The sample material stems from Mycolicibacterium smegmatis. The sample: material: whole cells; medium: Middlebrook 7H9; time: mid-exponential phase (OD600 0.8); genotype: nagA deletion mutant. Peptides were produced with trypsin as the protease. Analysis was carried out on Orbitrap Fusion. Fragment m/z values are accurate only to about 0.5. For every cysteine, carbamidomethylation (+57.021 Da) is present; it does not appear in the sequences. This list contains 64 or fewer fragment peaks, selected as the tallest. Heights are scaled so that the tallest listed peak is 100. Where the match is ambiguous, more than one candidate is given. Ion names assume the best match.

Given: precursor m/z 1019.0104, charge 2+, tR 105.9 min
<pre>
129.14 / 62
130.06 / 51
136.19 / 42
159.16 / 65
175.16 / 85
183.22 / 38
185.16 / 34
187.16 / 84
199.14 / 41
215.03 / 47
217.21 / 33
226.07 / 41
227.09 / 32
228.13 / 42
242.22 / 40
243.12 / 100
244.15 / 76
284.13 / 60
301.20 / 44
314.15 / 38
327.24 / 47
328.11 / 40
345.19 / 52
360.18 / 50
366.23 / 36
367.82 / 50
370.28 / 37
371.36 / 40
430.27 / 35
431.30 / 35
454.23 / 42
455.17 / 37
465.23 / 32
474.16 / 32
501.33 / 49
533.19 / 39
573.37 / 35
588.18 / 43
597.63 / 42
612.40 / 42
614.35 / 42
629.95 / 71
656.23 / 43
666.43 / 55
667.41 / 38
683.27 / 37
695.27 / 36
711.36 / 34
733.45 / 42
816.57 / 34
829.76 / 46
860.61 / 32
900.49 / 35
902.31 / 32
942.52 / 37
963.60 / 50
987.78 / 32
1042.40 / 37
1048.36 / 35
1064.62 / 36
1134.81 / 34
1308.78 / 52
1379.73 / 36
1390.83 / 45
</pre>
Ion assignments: 129.14 = y1-H2O | 215.03 = a3 | 226.07 = b3-NH3 | 242.22 = y2-H2O | 243.12 = b3 | 430.27 = y4 | 454.23 = b6-H2O | 501.33 = y5 | 597.63 = y11(2+) | 614.35 = y6 | 711.36 = b9-H2O | 816.57 = y8 | 963.60 = y9 | 1064.62 = y10 | 1308.78 = y12 | 1379.73 = y13
Rank 1: GGQTGADAADETFTTLAGLLK
How sure: very high, 99%
Close rivals: none
Modifications: none; Molecular formula: C87H141N23O33; Theoretical neutral mass: 2036.0062 Da; Share of listed intensity explained: 26%; Cleavages seen: 10 of 20; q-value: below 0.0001; Precursor neutral mass: 2036.006 Da; Order not shown by the fragments: G1-Q3, T4-A8, G18-K21